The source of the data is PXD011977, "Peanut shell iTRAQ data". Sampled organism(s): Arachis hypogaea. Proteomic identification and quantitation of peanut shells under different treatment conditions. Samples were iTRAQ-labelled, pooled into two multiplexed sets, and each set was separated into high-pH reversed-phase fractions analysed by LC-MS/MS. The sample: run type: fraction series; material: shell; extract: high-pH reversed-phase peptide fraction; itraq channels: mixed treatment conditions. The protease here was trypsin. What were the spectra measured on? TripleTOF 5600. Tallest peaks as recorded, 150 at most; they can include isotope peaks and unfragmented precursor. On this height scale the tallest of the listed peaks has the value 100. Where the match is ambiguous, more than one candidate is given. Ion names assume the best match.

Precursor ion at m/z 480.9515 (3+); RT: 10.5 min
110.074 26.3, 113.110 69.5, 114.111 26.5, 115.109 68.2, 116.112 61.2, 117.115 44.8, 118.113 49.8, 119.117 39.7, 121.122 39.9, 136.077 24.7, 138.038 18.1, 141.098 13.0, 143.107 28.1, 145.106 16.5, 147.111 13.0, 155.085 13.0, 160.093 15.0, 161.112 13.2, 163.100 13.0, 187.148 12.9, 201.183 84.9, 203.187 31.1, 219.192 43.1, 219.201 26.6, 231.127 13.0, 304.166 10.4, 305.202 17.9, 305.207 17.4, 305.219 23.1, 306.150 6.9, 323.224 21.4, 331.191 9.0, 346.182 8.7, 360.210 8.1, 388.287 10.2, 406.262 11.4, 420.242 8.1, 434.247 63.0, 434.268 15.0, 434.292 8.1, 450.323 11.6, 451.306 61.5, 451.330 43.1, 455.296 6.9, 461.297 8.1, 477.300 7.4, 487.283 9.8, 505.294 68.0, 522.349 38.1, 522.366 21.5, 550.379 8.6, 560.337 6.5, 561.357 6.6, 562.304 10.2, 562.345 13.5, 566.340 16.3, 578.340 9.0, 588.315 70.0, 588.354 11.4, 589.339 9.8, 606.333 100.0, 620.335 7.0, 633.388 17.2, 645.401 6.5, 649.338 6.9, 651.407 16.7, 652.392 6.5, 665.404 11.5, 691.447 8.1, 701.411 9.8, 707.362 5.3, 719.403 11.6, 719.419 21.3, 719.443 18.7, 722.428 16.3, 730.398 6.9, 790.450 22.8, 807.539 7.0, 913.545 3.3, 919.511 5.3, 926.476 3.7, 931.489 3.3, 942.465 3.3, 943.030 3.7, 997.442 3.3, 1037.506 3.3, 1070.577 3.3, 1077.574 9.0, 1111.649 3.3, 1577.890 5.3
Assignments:
451.306: y1
522.349: y2
651.407: y3
722.428: y4
434.247: b1
505.294: b2
606.333: b3
719.419: b4
790.450: b5
919.511: b6
434.292: y1-NH3
633.388: y3-H2O
487.283: b2-H2O
588.315: b3-H2O
701.411: b4-H2O
406.262: a1
477.300: a2
578.340: a3
305.207: whole tag
113.110: reporter
114.111: reporter
115.109: reporter
116.112: reporter
117.115: reporter
118.113: reporter
119.117: reporter
121.122: reporter
Proposed peptides:
1. [+304.2054]-EATLAEAK[+304.2054], confident
Calculated monoisotopic mass: 1439.8445 Da
Error: -8.2 ppm
Matched intensity: 53%
Bonds covered: 7 of 7
Neutral mass: 1439.833 Da
Residues whose order the peaks leave open: none